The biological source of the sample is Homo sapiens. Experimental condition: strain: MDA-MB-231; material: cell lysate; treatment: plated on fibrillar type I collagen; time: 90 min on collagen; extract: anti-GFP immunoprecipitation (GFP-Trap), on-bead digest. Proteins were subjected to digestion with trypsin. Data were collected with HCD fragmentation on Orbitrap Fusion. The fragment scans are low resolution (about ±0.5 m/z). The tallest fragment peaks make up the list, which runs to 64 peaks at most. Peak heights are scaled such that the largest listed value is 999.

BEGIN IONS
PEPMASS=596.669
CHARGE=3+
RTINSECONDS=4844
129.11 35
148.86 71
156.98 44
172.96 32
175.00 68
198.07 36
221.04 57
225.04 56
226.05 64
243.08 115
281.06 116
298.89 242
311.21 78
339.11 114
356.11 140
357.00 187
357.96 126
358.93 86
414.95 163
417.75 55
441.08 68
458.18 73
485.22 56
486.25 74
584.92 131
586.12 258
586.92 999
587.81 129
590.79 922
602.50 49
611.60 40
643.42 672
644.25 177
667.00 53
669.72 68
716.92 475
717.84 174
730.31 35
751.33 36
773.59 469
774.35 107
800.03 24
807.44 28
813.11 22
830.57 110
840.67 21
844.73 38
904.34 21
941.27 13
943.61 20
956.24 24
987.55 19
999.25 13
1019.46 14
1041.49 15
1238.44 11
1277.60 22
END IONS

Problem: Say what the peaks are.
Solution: 175.00 -> y1, 586.92 -> y10²⁺, 643.42 -> y11²⁺, 716.92 -> y12²⁺, 773.59 -> y13²⁺, 830.57 -> y14²⁺, 243.08 -> b2, 356.11 -> b3, 807.44 -> b14²⁺, 156.98 -> y1-H2O, 441.08 -> y3-NH3, 225.04 -> b2-H2O, 226.05 -> b2-NH3, 339.11 -> b3-NH3, 485.22 -> b4-H2O, 486.25 -> b4-NH3, 590.79 -> precursor-H2O³⁺

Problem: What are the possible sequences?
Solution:
1) QNLFLGSLTSRLWPR [0.99]

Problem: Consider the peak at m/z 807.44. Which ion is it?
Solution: m/z 807.44 corresponds to b14²⁺, i.e. the first 14 residues (QNLFLGSLTSRLWP), charge 2+.

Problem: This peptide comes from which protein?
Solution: Mitochondrial import inner membrane translocase subunit TIM50 (TIMM50, Q3ZCQ8), residues 335 to 349.

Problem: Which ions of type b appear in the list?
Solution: b2, b3 and b14.